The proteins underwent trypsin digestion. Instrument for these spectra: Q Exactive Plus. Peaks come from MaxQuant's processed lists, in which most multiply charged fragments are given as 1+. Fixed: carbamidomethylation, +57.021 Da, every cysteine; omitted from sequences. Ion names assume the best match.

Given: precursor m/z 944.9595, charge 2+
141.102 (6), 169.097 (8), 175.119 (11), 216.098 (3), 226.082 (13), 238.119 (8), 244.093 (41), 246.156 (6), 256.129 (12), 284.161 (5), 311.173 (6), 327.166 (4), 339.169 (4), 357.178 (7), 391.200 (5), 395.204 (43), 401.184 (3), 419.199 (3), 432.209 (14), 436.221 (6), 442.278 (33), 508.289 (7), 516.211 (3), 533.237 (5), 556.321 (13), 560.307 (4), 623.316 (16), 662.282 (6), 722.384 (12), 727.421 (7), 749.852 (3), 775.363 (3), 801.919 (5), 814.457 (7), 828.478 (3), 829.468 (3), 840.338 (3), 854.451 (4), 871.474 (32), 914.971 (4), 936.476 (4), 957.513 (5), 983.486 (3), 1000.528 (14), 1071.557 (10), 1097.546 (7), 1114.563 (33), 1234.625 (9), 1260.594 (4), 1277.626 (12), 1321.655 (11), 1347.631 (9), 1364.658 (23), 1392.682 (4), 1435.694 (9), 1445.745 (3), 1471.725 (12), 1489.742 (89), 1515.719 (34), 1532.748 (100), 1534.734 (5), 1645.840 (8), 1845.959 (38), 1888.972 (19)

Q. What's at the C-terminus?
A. Arginine (R).

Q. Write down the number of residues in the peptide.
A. Residues: 17.

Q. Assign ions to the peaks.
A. y1 +R at 175.119; y2 +A at 246.156; y4 +PV at 442.278; y5 +N at 556.321; y6 +K[+43.0058] at 727.421; y7 +S at 814.457; y8 +G at 871.474; y9 +E at 1000.528; y10 +N at 1114.563; y11 +Y at 1277.626; y12 +S at 1364.658; y13 +A at 1435.694; y14 +P at 1532.748; y15 +L at 1645.840; b2 +EN at 244.093; b3 +L at 357.178; b7 at 775.363; y8-NH3 at 854.451; y9-NH3 at 983.486; y10-NH3 at 1097.546; y11-NH3 at 1260.594; y12-NH3 at 1347.631; y14-NH3 at 1515.719; b2-H2O at 226.082; b3-H2O at 339.169; b4-H2O at 436.221; a2 at 216.098; internal PA-CO at 141.102; internal PA at 169.097; internal PAS-H2O at 238.119; internal PAS at 256.129; internal NPV at 311.173; internal PASY at 419.199; internal PASYN at 533.237; internal PASYNE at 662.282

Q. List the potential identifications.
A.
1. ENLPASYNEGSK[+43.0058]NPVAR [90%]

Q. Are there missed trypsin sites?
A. Zero missed sites.

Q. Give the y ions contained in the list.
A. y1, y2, y4, y5, y6, y7, y8, y9, y10, y11, y12, y13, y14 and y15.